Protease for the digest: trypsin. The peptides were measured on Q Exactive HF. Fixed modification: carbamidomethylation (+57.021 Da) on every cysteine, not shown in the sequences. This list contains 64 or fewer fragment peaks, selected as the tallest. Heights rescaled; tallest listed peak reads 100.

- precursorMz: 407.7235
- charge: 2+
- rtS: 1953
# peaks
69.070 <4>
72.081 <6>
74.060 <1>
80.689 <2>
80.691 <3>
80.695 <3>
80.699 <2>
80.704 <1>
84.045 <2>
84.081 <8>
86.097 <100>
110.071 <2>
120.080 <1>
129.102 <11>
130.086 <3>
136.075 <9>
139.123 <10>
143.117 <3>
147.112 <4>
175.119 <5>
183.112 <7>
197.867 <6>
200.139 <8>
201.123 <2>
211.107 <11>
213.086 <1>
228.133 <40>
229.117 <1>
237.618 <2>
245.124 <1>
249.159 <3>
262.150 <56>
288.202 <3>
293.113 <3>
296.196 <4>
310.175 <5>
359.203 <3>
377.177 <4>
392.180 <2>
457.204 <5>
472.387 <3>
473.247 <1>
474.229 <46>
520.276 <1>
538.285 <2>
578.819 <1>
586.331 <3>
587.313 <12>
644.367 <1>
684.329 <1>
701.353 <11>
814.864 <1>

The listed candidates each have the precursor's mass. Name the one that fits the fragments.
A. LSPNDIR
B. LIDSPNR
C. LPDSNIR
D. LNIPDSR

Answer: D (LNIPDSR). Matched b and y ions stand at 4 for A, 3 for B, 3 for C and 8 for D.

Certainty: 99%
Peak annotations: {"86.097": "imm L/I", "262.150": "y(2)", "474.229": "y(4)", "228.133": "b(2)", "587.313": "y(5)", "701.353": "y(6)", "211.107": "b(2)-NH3", "200.139": "a(2)", "175.119": "y(1)", "457.204": "y(4)-NH3", "377.177": "y(3)", "237.618": "y(4)²⁺", "213.086": "int(PD)", "684.329": "y(6)-NH3", "245.124": "y(2)-NH3"}